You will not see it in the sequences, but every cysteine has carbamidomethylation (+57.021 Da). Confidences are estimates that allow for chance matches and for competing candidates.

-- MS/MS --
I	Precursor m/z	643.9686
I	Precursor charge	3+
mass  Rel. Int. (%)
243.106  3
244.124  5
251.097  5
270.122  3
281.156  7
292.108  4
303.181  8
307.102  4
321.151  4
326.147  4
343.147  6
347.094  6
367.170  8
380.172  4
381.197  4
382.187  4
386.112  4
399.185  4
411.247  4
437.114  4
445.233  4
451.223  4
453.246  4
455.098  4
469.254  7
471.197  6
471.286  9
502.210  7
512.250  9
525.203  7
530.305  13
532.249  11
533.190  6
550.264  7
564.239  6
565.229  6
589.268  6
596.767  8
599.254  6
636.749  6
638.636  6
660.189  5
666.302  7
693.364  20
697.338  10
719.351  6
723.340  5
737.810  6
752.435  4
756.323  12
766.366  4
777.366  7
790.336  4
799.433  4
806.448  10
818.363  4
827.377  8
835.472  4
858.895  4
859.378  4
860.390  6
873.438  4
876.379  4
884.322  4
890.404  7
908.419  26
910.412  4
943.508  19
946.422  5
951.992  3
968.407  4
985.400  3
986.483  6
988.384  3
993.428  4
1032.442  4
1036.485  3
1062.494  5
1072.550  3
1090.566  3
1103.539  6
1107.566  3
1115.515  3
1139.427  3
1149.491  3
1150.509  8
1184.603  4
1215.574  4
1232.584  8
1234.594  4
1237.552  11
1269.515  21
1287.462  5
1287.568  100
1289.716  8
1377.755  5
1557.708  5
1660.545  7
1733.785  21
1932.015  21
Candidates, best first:
1) PVCNQVECHLYLNQR: 99%
Calculated monoisotopic mass: 1928.8985 Da
Error: -7.5 ppm
Backbone bonds with an ion: 10 of 14
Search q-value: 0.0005
Precursor neutral mass: 1928.884 Da
Ions assigned: 908.419: y14-NH3++, 1733.785: y13+, 693.364: y5+, 943.508: y7+, 530.305: y4+, 1237.552: b10+, 806.448: y6+, 827.377: b7+, 1232.584: y9+, 303.181: y2+, 502.210: VCNQ internal, 471.197: b4+, 1103.539: y8+, 599.254: b5+, 858.895: y13-NH3++, 1215.574: y9-NH3+

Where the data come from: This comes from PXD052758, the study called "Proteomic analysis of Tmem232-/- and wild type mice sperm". Source species: Mus musculus. Conditions of this sample: material: sperm from caudal epididymis; time: 8 weeks old; multiplexed genotypes: Tmem232 knockout and wild type. Proteolytic enzyme: trypsin. Mass spectrometer: timsTOF Pro. Fragment m/z values are singly charged equivalents where a charge could be assigned, and as recorded otherwise.